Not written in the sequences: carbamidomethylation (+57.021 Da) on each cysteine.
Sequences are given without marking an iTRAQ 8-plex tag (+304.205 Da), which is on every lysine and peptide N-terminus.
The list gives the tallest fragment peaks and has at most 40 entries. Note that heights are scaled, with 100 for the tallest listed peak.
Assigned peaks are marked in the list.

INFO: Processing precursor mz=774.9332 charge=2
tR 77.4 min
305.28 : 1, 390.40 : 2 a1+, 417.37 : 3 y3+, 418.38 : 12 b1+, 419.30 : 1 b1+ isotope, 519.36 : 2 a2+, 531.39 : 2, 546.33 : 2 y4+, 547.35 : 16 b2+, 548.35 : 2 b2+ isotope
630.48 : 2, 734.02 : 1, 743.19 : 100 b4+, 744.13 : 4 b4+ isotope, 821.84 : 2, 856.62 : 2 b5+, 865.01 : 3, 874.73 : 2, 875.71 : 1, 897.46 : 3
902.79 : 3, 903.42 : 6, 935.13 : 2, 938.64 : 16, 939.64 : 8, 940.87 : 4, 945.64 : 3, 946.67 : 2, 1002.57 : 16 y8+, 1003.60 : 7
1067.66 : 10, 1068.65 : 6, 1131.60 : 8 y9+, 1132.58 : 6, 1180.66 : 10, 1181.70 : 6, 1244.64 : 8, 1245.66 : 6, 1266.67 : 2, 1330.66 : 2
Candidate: LEPVIM(ox)ELER
ID confidence: firm, 99%
Modifications: oxidation on M6
Error: -1.1 ppm
Matched intensity: 58%
Cleavages seen: 6 of 9
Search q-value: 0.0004
Residues whose order the peaks leave open: P3-V4, L8-R10

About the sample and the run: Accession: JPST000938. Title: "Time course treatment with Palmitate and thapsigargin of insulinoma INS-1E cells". The sample was sourced from Rattus rattus. Sample details: material: INS-1E insulinoma cells; strain: INS-1E. Proteolysis was carried out with trypsin. Mass spectrometer: LTQ Orbitrap Velos. Fragmentation method: CID. Fragment tolerance: 0.5 m/z.